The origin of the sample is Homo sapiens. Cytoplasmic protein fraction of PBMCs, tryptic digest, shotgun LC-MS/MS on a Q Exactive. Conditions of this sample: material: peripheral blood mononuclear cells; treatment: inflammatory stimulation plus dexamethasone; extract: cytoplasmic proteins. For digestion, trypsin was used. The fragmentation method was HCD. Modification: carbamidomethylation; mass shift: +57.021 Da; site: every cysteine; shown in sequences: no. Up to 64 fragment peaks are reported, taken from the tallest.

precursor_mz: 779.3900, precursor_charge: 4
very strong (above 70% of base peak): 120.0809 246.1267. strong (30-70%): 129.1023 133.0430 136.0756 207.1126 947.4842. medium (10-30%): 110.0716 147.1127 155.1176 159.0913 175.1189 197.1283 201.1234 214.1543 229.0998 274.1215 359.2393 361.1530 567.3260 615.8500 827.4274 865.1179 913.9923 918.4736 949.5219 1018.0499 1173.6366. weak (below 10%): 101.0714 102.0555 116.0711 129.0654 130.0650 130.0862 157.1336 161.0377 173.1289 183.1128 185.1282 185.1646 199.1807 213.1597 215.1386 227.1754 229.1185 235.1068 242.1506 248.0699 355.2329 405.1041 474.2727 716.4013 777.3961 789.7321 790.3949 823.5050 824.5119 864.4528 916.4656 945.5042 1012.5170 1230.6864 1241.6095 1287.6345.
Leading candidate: CLSCILAQQPDRLRDEELAELEDALR as its M+1 isotope (probable)
Chemical formula: C129H217N39O46S2; Monoisotopic mass: 3112.5281 Da; Bonds covered: 11 of 25; Source protein: Tumor necrosis factor receptor type 1-associated DEATH domain protein (TRADD, Q15628); Residues the ladder does not order: C1-L2, A7-D15, E16-L18, A19-E20, L21-E22, A24-L25
Peak annotations: Q immonium 101.0714 | E immonium 102.0555 | a1+ 133.0430 | y1+ 175.1189 | a2+ 246.1267 | b2+ 274.1215 | y3+ 359.2393 | b3+ 361.1530 | y4+ 474.2727 | y6+ 716.4013 | y20+++ 789.7321 | y21+++ 827.4274 | y22+++ 865.1179 | y8+ 916.4656 | y23+++ 918.4736 | y24+++ 947.4842 | y9-NH3+ 1012.5170 | y11+ 1287.6345